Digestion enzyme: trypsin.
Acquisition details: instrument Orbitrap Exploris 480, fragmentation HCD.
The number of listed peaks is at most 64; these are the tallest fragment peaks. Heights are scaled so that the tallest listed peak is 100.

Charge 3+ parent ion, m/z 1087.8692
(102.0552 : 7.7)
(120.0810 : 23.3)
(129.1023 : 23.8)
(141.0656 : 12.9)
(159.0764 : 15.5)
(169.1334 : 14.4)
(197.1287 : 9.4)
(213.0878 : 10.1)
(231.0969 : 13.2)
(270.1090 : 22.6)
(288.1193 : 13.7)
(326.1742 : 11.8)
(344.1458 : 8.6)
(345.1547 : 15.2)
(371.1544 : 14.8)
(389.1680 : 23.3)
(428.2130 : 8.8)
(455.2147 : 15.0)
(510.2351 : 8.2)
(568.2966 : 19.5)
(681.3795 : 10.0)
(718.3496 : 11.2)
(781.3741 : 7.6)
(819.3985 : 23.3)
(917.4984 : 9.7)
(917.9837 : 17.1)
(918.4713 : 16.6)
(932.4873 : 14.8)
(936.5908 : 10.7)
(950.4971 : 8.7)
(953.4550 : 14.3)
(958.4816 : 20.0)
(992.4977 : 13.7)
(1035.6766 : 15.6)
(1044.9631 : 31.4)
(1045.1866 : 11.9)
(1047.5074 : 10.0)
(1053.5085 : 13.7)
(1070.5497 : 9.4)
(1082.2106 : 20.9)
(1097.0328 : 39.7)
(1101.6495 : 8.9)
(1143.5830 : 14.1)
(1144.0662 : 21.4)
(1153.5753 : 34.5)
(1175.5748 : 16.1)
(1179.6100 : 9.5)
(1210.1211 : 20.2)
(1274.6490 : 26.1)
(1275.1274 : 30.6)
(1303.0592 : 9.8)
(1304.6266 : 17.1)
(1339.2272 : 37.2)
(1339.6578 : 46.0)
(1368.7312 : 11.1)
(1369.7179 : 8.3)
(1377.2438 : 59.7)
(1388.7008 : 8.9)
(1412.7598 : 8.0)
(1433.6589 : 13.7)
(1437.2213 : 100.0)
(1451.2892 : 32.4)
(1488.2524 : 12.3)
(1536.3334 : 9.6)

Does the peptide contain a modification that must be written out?
No reportable modification.

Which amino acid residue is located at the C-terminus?
R, that is, arginine.

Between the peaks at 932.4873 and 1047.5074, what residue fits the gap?
A residue mass of 115.0269, that of aspartate (D), matches the observed gap of 115.0201.

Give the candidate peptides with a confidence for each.
GTETPVEELISTVAAAMKEEGADITATENAGR (near certain)

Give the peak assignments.
ion	m/z
imm. E	102.0552
b2-H2O	141.0656
b2	159.0764
internal-PV-CO	169.1334
internal-PV	197.1287
internal-TE-H2O	213.0878
internal-TE	231.0969
b3-H2O	270.1090
b3	288.1193
internal-PVE	326.1742
b4-H2O	371.1544
b4	389.1680
internal-PVEE	455.2147
internal-PVEEL	568.2966
y7	718.3496
y15^2	781.3741
y8	819.3985
y9	932.4873
y19^2	953.4550
y10	1047.5074
y21^2	1053.5085
parent-NH3^3	1082.2106
y22^2	1097.0328
y23^2	1153.5753
y12	1175.5748
y24^2	1210.1211
y25^2	1274.6490
y13	1304.6266
y27^2	1388.7008
y14	1433.6589
y28^2	1437.2213

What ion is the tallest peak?
m/z 1437.2213 corresponds to y28^2, i.e. the last 28 residues (PVEELISTVAAAMKEEGADITATENAGR), charge 2+.

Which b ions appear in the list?
b2, b3 and b4.

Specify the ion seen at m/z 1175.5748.
m/z 1175.5748, ion y12, the last 12 residues (GADITATENAGR), charge 1+.